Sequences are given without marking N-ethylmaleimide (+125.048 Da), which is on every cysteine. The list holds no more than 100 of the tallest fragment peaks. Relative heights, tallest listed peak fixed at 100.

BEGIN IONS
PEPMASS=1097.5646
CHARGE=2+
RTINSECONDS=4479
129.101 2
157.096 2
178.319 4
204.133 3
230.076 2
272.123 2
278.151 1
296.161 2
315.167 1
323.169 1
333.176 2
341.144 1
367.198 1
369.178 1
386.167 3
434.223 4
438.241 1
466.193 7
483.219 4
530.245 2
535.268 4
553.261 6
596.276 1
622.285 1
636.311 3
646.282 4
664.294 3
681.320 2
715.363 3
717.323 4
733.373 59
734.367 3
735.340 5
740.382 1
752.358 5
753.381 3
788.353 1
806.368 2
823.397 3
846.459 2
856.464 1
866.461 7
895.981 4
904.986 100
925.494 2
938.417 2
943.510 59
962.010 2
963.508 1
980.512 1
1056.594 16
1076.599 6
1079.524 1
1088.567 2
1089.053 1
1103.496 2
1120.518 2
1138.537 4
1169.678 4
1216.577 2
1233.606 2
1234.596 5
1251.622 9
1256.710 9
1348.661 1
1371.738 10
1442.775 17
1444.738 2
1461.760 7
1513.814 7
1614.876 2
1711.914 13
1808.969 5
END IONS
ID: GVDNPPTAADSLLPIPTTTEGK [very high]
PTMs: none
Matched intensity: 89%
Bonds covered: 18 of 21
Taxon: Rhodotorula toruloides
Neutral mass: 2193.115 Da
Peak labels: 129.10 (a(2)), 157.10 (b(2)), 204.13 (y(2)), 230.08 (internal DN), 272.12 (b(3)), 278.15 (internal PPT-H2O), 296.16 (internal PPT), 315.17 (y(3)-H2O), 333.18 (y(3)), 367.20 (internal PPTA), 386.17 (b(4)), 434.22 (y(4)), 466.19 (b(5)-NH3), 483.22 (b(5)), 530.25 (internal PTTTE), 535.27 (y(5)), 553.26 (internal PPTAAD), 664.29 (b(7)-NH3), 681.32 (b(7)), 715.36 (y(7)-H2O), 733.37 (y(7)), 735.34 (b(8)-NH3), 752.36 (b(8)), 806.37 (b(9)-NH3), 823.40 (b(9)), 846.46 (y(8)), 856.46 (y(17) 2+), 895.98 (y(18)-H2O 2+), 904.99 (y(18) 2+), 925.49 (y(9)-H2O), 938.42 (b(10)), 943.51 (y(9)), 962.01 (y(19) 2+), 1056.59 (y(10)), 1088.57 (parent-H2O 2+), 1089.05 (parent-NH3 2+), 1120.52 (b(12)-H2O), 1138.54 (b(12)), 1169.68 (y(11)), 1233.61 (b(13)-H2O), 1234.60 (b(13)-NH3), 1251.62 (b(13)), 1256.71 (y(12)), 1348.66 (b(14)), 1371.74 (y(13)), 1442.78 (y(14)), 1444.74 (b(15)-NH3), 1461.76 (b(15)), 1513.81 (y(15)), 1614.88 (y(16)), 1711.91 (y(17)), 1808.97 (y(18))

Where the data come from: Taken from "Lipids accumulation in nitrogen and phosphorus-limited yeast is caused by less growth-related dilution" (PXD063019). Species in the dataset: Yarrowia lipolytica and Rhodotorula toruloides. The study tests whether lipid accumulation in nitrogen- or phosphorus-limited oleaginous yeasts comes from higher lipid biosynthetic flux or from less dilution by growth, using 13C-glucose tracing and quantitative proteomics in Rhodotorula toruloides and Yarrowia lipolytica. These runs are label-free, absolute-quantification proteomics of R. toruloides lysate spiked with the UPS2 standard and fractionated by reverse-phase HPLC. The sample: strain: IFO0880; material: cells; method: label-free data-dependent acquisition, Orbitrap Fusion Lumos. Digest: trypsin. Peptide fragmentation: HCD.